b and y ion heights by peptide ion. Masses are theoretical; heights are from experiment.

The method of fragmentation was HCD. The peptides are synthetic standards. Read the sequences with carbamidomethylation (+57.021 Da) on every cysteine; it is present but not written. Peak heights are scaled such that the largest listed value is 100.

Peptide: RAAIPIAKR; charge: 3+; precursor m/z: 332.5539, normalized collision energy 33
175.119 56 y1
228.146 8 b2
292.698 9 y5²⁺
299.183 73 b3
303.214 9 y2
374.251 68 y3
412.267 100 b4
487.335 41 y4
584.388 35 y5

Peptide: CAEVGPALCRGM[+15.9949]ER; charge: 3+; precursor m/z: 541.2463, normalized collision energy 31
175.119 8 y1
232.075 40 b2
361.118 48 b3
412.679 1 y6²⁺
460.186 3 b4
469.221 2 y7²⁺
504.739 3 y8²⁺
508.218 1 y4
553.266 23 y9²⁺
581.776 100 y10²⁺
631.311 67 y11²⁺
695.832 89 y12²⁺
731.350 26 y13²⁺

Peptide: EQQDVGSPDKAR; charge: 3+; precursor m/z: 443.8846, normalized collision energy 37
175.119 22 y1
187.629 1 y3²⁺
245.143 1 y4²⁺
246.156 14 y2
258.108 4 b2
293.669 92 y5²⁺
337.185 20 y6²⁺
365.696 22 y7²⁺
374.251 68 y3
415.230 11 y8²⁺
472.743 5 y9²⁺
489.278 43 y4
586.331 100 y5
673.363 18 y6
730.384 75 y7
829.453 14 y8
944.480 5 y9

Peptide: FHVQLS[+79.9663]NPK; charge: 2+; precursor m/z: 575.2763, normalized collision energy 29
147.113 7 y1
244.166 20 y2
285.135 100 b2
358.208 4 y3
384.203 35 b3
501.742 7 y8²⁺
512.262 8 b4
525.207 2 y4
625.346 4 b5
766.349 2 y6
865.418 16 y7

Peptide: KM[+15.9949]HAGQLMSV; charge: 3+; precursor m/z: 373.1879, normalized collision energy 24
118.086 44 y1
205.118 55 y2
335.160 34 b6²⁺
336.159 3 y3
391.703 100 b7²⁺
413.197 4 b3
421.713 1 y8²⁺
457.223 36 b8²⁺
484.234 2 b4
500.739 27 b9²⁺
541.255 2 b5
669.314 18 b6
782.398 19 b7
913.438 2 b8

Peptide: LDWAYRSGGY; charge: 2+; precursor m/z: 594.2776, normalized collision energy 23
182.081 55 y1
229.118 39 b2
239.103 10 y2
296.124 2 y3
383.156 10 y4
415.198 30 b3
480.222 100 y8²⁺
486.235 22 b4
537.736 3 y9²⁺
539.257 79 y5
649.298 19 b5
702.321 81 y6
773.358 73 y7
805.399 13 b6
892.431 4 b7
949.453 6 b8
959.437 57 y8
1074.464 29 y9

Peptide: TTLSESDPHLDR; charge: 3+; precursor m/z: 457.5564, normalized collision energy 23
203.103 34 b2
270.648 5 y4²⁺
290.146 3 y2
316.187 2 b3
319.174 100 y5²⁺
376.688 1 y6²⁺
403.230 8 y3
420.204 10 y7²⁺
484.720 14 b9²⁺
528.241 77 y9²⁺
540.289 4 y4
584.783 92 y10²⁺
635.307 7 y11²⁺
637.342 18 y5
734.320 3 b7
752.369 2 y6
839.401 6 y7
968.443 3 y8
1055.475 3 y9

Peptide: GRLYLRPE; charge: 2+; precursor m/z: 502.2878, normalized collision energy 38
214.130 32 b2
245.113 100 y2
327.214 9 b3
380.235 37 b6²⁺
401.214 14 y3
490.277 38 b4
514.298 41 y4
603.361 35 b5
677.362 71 y5
790.446 77 y6

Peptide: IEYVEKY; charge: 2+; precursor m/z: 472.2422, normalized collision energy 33
182.081 40 y1
243.134 86 b2
310.176 100 y2
351.179 5 y5²⁺
406.197 13 b3
439.219 59 y3
538.287 33 y4
701.350 74 y5
830.393 38 y6

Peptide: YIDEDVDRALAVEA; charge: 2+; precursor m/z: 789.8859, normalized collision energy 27
219.098 36 y2
277.155 36 b2
318.166 16 y3
389.203 8 y4
392.182 19 b3
503.727 4 b8²⁺
521.224 3 b4
539.246 32 b9²⁺
595.788 29 b10²⁺
631.307 50 b11²⁺
636.251 4 b5
680.841 7 b12²⁺
729.425 4 y7
745.362 3 b13²⁺
844.452 12 y8
943.521 11 y9
1006.448 7 b8
1058.548 14 y10
1077.485 29 b9
1187.590 12 y11
1190.569 54 b10
1261.606 100 b11
1302.617 63 y12
1360.674 67 b12

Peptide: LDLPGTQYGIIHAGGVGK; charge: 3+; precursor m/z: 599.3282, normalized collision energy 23
229.118 11 b2
342.202 11 b3
536.301 1 y11²⁺
625.342 1 y7
650.854 2 y13²⁺
679.365 9 y14²⁺
718.880 4 b14²⁺
727.891 100 y15²⁺
784.433 9 y16²⁺
841.947 4 y17²⁺

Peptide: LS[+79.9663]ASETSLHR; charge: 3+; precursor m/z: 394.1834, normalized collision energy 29
156.593 3 y2²⁺
175.119 49 y1
213.135 3 y3²⁺
256.651 6 y4²⁺
281.090 2 b2
307.174 10 y5²⁺
312.178 44 y2
371.696 6 y6²⁺
415.212 17 y7²⁺
425.262 34 y3
450.730 2 y8²⁺
512.294 68 y4
613.342 100 y5
742.384 38 y6
829.416 27 y7

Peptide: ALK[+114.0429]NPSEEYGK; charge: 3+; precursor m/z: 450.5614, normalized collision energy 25
147.113 5 y1
185.128 22 b2
204.134 17 y2
319.685 3 b5²⁺
363.201 5 b6²⁺
367.198 29 y3
405.187 80 y7²⁺
427.266 18 b3
462.209 3 y8²⁺
496.240 37 y4
541.309 31 b4
583.278 44 y9²⁺
625.283 100 y5
638.362 1 b5
639.820 7 y10²⁺
712.315 36 y6
725.394 2 b6
809.368 54 y7
923.411 11 y8

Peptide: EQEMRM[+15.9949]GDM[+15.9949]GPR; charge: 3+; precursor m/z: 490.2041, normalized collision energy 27
175.119 2 y1
238.618 5 y4²⁺
258.108 4 b2
272.172 4 y2
329.193 22 y3
476.210 68 y8²⁺
541.731 59 y9²⁺
591.255 5 y5
606.252 100 y10²⁺
648.277 10 y6
670.281 5 y11²⁺
795.312 4 y7